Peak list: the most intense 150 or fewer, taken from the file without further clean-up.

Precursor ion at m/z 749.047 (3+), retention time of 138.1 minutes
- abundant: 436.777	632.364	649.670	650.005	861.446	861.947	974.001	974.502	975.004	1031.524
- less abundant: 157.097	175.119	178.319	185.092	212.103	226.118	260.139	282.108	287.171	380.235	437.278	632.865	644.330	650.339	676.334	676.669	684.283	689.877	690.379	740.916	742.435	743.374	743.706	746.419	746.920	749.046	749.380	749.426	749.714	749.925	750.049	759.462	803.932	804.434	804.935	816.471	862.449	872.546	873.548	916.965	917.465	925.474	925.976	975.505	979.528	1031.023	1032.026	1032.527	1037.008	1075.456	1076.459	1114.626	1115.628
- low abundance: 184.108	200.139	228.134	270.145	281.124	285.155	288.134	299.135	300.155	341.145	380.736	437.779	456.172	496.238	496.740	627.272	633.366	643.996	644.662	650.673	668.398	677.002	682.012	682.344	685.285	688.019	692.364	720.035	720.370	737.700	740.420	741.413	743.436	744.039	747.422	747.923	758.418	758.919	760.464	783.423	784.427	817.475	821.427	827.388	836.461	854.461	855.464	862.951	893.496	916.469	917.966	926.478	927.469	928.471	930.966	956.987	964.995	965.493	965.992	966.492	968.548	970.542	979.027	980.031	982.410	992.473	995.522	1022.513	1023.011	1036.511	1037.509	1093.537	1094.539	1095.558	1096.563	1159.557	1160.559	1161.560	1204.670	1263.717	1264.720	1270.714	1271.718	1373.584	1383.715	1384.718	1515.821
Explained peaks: 974.502 (y16^2+ iso1); 974.001 (y16^2+); 975.004 (y16^2+ iso2); 436.777 (y7^2+); 650.005 (y16^3+ iso1); 1031.524 (y17^2+ iso1); 649.670 (y16^3+); 861.446 (y14^2+); 861.947 (y14^2+ iso1); 632.364 (y10^2+); 1031.023 (y17^2+); 650.339 (y16^3+ iso2); 975.505 (y16^2+ iso3); 1032.026 (y17^2+ iso2); 746.419 (y12^2+); 872.546 (y7); 746.920 (y12^2+ iso1); 185.092 (b2); 437.278 (y7^2+ iso1); 804.434 (y13^2+ iso1); 803.932 (y13^2+); 862.449 (y14^2+ iso2); 632.865 (y10^2+ iso1); 157.097 (a2); 749.380 (p^3+ iso1); 925.976 (y15^2+ iso1); 925.474 (y15^2+); 212.103 (internal-PN); 873.548 (y7 iso1); 759.462 (y6); 917.465 (y15-NH3^2+ iso1); 749.046 (p^3+); 749.714 (p^3+ iso2); 916.965 (y15-NH3^2+); 380.235 (y6^2+); 175.119 (y1); 282.108 (b3-NH3); 743.706 (p-NH3^3+ iso1); 684.283 (internal-PQDDLD); 1032.527 (y17^2+ iso3); 804.935 (y13^2+ iso2); 226.118 (internal-PQ); 743.374 (p-NH3^3+); 690.379 (y11^2+ iso1); 750.049 (p^3+ iso3); 742.435 (y6-NH3); 689.877 (y11^2+); 747.422 (y12^2+ iso2); 650.673 (y16^3+ iso3); 1023.011 (y17-NH3^2+ iso1); 299.135 (b3); 964.995 (y16-H2O^2+); 917.966 (y15-NH3^2+ iso2); 1022.513 (y17-NH3^2+); 760.464 (y6 iso1); 965.493 (y16-H2O^2+ iso1); 926.478 (y15^2+ iso2); 1264.720 (y10 iso1); 965.992 (y16-H2O^2+ iso2); 982.410 (b9); 633.366 (y10^2+ iso2); 862.951 (y14^2+ iso3); 1263.717 (y10); 281.124 (b3-H2O); 685.285 (internal-PQDDLD iso1); 341.145 (internal-PQD); 184.108 (internal-PN-CO); 916.469 (y15-H2O^2+); 380.736 (y6^2+ iso1); 1373.584 (b12); 456.172 (internal-PQDD); 744.039 (p-NH3^3+ iso2); 743.436 (y6-NH3 iso1); 437.779 (y7^2+ iso2); 970.542 (y8-NH3); 720.035 (y18^3+); 747.923 (y12^2+ iso3); 720.370 (y18^3+ iso1); 966.492 (y16-H2O^2+ iso3)
Suggested sequence: SPNPQDDLDYLDIPAFLRR
ID confidence: confident
Modifications: none | Molecular formula: C100H153N27O32 | Calculated monoisotopic mass: 2244.1175 Da | Matched intensity: 76% | Cleavages seen: 12 of 18 | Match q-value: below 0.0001 | Observed mass: 2244.119 Da | Residues whose order the peaks leave open: Y10-D12, P14-R18

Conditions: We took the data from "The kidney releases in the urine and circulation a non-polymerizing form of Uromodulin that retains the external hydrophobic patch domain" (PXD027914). The digest was prepared with trypsin. Fragmentation type: HCD.